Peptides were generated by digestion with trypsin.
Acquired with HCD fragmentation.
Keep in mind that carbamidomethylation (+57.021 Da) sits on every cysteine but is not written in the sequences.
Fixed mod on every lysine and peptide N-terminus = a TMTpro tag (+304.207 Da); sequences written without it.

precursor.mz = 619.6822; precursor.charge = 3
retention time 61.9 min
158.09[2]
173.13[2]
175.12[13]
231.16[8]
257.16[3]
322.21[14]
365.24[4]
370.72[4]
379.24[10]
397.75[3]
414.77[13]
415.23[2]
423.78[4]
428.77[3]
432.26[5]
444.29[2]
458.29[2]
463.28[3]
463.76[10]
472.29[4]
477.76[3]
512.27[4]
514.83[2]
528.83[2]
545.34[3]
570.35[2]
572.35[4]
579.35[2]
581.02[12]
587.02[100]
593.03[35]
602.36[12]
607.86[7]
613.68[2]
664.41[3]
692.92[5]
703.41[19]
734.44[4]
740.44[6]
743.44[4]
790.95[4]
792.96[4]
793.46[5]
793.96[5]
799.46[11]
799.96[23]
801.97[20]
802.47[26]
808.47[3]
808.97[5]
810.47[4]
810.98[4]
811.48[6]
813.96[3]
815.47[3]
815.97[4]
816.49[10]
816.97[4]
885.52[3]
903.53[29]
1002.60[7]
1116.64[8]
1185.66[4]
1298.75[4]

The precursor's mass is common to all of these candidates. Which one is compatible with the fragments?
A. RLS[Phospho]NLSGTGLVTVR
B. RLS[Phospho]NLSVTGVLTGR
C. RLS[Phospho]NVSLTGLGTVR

C, sequence RLS[Phospho]NVSLTGLGTVR. For the b and y ions, the match counts are 5 for A, 8 for B and 11 for C.

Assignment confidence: very high, 99%
Explained peaks:
587.02 parent-H3PO4+++
903.53 y9
703.41 y7
322.21 b3-H3PO4++
175.12 y1
602.36 y6
799.46 y8-NH3
816.49 y8
379.24 b4-H3PO4++
1116.64 y11
231.16 b1++
607.86 b9-H3PO4++
1002.60 y10
432.26 y4
692.92 b11-H3PO4++
472.29 b6-H3PO4++
1185.66 y12-H3PO4
1298.75 y13-H3PO4
512.27 b6-H2O++
743.44 b12-H3PO4++
477.76 b5++
257.16 y2-NH3
664.41 b10-H3PO4++
885.52 y9-H2O
545.34 y5
428.77 b5-H3PO4++
528.83 b7-H3PO4++
579.35 b8-H3PO4++
613.68 parent-H2O+++
158.09 y1-NH3
415.23 y4-NH3